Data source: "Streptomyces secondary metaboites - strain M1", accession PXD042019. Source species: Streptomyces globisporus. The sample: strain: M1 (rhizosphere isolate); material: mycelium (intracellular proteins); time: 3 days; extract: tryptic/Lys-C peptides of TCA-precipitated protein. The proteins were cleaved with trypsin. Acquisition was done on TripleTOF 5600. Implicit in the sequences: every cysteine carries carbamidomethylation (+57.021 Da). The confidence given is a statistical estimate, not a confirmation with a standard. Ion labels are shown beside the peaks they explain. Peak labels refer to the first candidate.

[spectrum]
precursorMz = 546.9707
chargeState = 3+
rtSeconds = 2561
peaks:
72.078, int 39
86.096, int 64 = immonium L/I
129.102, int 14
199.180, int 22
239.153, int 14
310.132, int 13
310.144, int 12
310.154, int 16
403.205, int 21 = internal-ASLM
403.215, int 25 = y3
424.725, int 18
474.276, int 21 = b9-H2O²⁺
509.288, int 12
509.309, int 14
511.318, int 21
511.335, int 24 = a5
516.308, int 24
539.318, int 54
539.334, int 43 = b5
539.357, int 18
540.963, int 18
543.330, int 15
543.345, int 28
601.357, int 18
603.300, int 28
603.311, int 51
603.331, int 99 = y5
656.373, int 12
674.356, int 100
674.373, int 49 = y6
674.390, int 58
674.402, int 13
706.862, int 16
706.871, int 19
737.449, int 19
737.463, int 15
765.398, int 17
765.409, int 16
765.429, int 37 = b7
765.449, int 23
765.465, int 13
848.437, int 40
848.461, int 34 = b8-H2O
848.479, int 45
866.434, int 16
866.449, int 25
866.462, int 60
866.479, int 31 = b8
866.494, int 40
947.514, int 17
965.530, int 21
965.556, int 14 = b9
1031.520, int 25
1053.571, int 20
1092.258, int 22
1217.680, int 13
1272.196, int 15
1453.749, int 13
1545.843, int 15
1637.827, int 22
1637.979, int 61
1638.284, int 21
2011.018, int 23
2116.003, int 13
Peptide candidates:
* TARPIPETVASLMPR 0.90
Modified residues: none; Calculated monoisotopic mass: 1637.8923 Da; Error: -1.2 ppm; Matched intensity: 26%; Bond coverage: 6 of 14; Observed mass: 1637.890 Da; Residues the ladder does not order: T1-I5, P6-E7, S11-L12, M13-R15